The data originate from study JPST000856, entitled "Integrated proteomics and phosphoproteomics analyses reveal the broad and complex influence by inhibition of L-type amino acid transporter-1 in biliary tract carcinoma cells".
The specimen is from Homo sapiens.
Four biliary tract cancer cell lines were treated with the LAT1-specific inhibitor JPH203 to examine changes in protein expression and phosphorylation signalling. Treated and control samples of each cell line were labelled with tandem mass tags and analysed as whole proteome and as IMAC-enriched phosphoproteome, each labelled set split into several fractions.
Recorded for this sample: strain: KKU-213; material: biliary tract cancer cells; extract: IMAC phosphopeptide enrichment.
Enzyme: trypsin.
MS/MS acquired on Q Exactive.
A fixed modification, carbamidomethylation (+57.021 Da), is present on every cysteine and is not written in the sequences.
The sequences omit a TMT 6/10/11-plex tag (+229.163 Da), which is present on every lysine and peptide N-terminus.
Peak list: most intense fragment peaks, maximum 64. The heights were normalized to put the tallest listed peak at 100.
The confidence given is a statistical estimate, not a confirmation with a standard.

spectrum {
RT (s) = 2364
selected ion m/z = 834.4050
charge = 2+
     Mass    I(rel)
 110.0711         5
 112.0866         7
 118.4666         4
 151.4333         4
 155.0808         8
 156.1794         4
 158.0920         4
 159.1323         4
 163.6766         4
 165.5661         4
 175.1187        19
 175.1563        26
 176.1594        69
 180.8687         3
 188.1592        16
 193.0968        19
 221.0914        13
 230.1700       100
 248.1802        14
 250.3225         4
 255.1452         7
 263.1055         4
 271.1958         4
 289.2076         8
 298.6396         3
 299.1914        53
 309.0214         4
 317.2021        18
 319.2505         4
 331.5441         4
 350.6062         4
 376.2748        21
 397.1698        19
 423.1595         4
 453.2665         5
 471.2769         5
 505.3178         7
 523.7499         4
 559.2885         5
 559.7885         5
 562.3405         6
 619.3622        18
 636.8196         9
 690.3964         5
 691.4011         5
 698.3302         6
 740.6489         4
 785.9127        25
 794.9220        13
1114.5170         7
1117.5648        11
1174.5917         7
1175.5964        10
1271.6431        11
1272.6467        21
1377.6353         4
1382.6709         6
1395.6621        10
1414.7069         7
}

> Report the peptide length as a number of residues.
13 residues long.

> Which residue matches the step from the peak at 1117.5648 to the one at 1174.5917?
The gap comes to 57.0269. The residue that fits is glycine (G), residue mass 57.0215.

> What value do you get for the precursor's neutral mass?
Result 1666.795 Da; calc: (m/z − 1.00728) × 2.

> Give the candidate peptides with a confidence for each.
S[Phospho]PGPGEGSAGGEK - 0.99

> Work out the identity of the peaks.
  230.1700 cleaved tag
  376.2748 y(1)
  397.1698 b(1)
  453.2665 b(3)-H3PO4
  505.3178 y(2)
  559.2885 y(10)++
  559.7885 y(10)++ isotope
  562.3405 y(3)
  619.3622 y(4)
  690.3964 y(5)
  1117.5648 y(10)
  1174.5917 y(11)
  1175.5964 y(11) isotope
  1271.6431 y(12)

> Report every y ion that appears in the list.
y1, y2, y3, y4, y5, y10, y11 and y12.

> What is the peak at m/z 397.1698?
m/z 397.1698, ion b(1), the first residue (S), charge 1+.